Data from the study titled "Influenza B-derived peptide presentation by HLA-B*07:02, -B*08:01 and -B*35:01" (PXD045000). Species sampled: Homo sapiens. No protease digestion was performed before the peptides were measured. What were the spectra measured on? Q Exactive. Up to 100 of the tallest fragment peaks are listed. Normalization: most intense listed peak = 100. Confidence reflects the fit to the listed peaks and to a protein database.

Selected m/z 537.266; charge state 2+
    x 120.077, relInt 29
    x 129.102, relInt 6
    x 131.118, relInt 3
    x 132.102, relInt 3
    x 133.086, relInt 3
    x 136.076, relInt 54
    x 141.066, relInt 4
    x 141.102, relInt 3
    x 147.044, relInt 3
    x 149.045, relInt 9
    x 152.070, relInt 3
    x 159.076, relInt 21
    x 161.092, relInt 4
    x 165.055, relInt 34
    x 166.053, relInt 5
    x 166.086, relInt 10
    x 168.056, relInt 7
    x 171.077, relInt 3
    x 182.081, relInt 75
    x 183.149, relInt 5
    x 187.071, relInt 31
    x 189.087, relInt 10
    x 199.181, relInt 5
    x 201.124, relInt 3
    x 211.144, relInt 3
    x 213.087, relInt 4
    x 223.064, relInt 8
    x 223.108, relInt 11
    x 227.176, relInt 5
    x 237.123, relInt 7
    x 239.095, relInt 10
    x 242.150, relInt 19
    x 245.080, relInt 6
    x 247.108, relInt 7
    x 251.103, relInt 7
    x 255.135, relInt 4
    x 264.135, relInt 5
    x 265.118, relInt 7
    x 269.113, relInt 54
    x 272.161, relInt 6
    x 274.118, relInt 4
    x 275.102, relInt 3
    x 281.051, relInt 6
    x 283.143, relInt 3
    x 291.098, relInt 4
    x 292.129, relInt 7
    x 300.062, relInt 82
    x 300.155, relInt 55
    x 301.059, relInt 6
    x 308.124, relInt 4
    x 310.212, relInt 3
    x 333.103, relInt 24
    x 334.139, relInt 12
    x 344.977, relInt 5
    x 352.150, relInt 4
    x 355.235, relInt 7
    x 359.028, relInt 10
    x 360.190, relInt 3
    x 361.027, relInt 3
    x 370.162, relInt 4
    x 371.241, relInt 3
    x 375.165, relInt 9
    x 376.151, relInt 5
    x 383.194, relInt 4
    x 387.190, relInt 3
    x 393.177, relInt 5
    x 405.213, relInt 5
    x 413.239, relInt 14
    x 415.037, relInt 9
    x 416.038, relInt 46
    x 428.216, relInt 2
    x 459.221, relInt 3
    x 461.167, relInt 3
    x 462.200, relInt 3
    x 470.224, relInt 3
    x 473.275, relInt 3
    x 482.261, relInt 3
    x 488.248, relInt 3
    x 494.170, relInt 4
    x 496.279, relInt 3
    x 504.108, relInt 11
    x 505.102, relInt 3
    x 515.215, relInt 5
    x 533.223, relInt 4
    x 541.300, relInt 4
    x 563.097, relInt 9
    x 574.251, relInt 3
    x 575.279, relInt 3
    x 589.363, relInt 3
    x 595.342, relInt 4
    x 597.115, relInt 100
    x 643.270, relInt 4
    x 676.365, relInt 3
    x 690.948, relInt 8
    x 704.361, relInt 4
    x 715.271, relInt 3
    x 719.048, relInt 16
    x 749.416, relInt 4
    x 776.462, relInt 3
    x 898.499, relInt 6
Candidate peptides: {"DALLQYTSY": "99%"}
Mods: none
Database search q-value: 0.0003
Protein match: Membrane-bound transcription factor site-1 protease (MBTPS1, Q14703)
Species: Homo sapiens
Observed mass: 1072.517 Da
Order not fixed by the main ion series: D1-A2
Peaks accounted for: 136.076 [Imm-Y], 159.076 [a2], 182.081 [y1], 187.071 [b2], 251.103 [y2-H2O], 269.113 [y2], 272.161 [a3], 300.155 [b3], 352.150 [y3-H2O], 355.235 [int. LLQ], 370.162 [y3], 375.165 [int. QYT-H2O], 393.177 [int. QYT], 405.213 [int. LQY], 413.239 [b4], 515.215 [y4-H2O], 533.223 [y4], 541.300 [b5], 643.270 [y5-H2O], 676.365 [a6], 704.361 [b6]